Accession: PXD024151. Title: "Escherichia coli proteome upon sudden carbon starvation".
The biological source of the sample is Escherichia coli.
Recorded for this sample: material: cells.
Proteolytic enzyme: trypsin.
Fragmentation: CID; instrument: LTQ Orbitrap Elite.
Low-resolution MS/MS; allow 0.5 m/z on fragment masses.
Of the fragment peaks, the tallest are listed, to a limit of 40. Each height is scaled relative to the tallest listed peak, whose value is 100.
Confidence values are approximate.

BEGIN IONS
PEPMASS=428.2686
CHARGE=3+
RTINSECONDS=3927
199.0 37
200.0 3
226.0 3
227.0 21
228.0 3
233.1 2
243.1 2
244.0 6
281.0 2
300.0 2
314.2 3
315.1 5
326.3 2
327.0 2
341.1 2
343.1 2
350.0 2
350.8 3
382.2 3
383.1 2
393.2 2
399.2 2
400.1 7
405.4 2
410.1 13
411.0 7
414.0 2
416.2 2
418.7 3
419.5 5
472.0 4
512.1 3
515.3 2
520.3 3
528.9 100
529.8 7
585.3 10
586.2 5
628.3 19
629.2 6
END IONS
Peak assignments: 472.0 [y_8^2], 528.9 [y_9^2], 585.3 [y_10^2], 227.0 [b_2], 199.0 [a_2]
Assignment: LINQAVEIVRK
Estimated probability: 0.90
Chemical formula: C57H103N17O16
Monoisotopic mass: 1281.7769 Da
Precursor error: +5.5 ppm
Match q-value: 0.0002
From protein: Uncharacterized protein YciO (yciO, P0AFR4)
Species: Escherichia coli
Measured neutral mass: 1281.784 Da
Order taken from the database: Q4-K11